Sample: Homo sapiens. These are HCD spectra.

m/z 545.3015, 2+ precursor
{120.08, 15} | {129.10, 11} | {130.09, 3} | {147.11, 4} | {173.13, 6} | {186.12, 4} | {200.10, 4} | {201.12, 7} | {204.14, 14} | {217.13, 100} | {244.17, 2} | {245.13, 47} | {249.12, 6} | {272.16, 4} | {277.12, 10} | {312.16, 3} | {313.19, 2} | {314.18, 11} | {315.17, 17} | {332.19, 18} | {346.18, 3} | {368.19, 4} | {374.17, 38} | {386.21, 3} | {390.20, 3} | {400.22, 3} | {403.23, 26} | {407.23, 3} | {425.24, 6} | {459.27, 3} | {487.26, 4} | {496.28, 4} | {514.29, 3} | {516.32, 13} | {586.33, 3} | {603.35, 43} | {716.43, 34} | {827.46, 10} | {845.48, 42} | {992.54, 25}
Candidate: PFEISLAQGK [99%]
Modified residues: none; Molecular formula: C50H80N12O15; Calculated monoisotopic mass: 1088.5866 Da; Precursor mass error: +1.7 ppm; Explained intensity: 95%; Protein match: Pro-interleukin-16 (IL16, Q14005); Location: 44-53
Fragment assignments:
{120.08, 15} = immonium F | {129.10, 11} = y(1)-H2O | {130.09, 3} = y(1)-NH3 | {147.11, 4} = y(1) | {173.13, 6} = internal-IS-CO | {186.12, 4} = y(2)-H2O | {200.10, 4} = internal-AQ | {201.12, 7} = internal-IS | {204.14, 14} = y(2) | {217.13, 100} = a(2) | {244.17, 2} = none | {245.13, 47} = b(2) | {249.12, 6} = internal-FE-CO | {272.16, 4} = internal-SLA | {277.12, 10} = internal-FE | {312.16, 3} = none | {313.19, 2} = internal-LAQ | {314.18, 11} = y(3)-H2O | {315.17, 17} = y(3)-NH3 | {332.19, 18} = y(3) | {346.18, 3} = a(3) | {368.19, 4} = none | {374.17, 38} = b(3) | {386.21, 3} = y(4)-NH3 | {390.20, 3} = internal-FEI | {400.22, 3} = internal-SLAQ | {403.23, 26} = y(4) | {407.23, 3} = none | {425.24, 6} = none | {459.27, 3} = a(4) | {487.26, 4} = b(4) | {496.28, 4} = none | {514.29, 3} = none | {516.32, 13} = y(5) | {586.33, 3} = y(6)-NH3 | {603.35, 43} = y(6) | {716.43, 34} = y(7) | {827.46, 10} = y(8)-H2O | {845.48, 42} = y(8) | {992.54, 25} = y(9)